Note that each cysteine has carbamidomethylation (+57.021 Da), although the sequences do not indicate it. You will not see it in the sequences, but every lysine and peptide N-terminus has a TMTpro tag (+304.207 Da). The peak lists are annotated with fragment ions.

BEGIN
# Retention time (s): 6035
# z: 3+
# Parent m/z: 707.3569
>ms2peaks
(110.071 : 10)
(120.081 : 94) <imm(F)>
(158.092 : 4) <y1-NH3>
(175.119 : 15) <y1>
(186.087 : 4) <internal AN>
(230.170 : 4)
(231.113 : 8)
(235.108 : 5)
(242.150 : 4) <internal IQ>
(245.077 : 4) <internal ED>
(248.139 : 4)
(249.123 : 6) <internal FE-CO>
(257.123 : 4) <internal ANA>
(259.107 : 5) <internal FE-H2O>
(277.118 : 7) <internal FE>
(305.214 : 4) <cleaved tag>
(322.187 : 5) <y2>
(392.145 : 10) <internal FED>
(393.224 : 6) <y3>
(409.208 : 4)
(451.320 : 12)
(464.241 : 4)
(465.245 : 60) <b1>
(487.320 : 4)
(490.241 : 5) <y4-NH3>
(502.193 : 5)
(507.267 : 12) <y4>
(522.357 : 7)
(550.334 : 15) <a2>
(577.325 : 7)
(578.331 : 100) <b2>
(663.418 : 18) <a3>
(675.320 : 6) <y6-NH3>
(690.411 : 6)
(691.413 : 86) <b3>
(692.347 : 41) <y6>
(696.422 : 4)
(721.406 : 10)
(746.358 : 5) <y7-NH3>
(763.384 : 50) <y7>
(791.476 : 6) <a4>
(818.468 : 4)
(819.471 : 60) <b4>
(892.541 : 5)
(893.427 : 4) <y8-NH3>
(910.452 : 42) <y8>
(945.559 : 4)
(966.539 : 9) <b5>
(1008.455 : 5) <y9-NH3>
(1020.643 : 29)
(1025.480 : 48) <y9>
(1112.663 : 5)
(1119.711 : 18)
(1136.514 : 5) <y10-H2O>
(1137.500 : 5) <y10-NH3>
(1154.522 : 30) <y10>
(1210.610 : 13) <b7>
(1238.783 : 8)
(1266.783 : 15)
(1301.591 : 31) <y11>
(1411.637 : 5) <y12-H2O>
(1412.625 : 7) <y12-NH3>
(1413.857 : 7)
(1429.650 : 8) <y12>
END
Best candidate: CLIQFEDFANANAFR (secure, 99%)
Chemical formula: C89[13C]7H143N23[15N]2O27S | Monoisotopic mass: 2119.0482 Da | Explained intensity: 82% | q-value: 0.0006 | Measured neutral mass: 2119.049 Da | Order not fixed by the main ion series: N10-A11

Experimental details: Sampled organism(s): Rattus norvegicus. Experimental condition: material: hippocampus; time: young adult (8 weeks old at start); tmt mix: ethanol gavage and water gavage rats; fraction: 8. Protease used: trypsin. Measured on Q Exactive HF.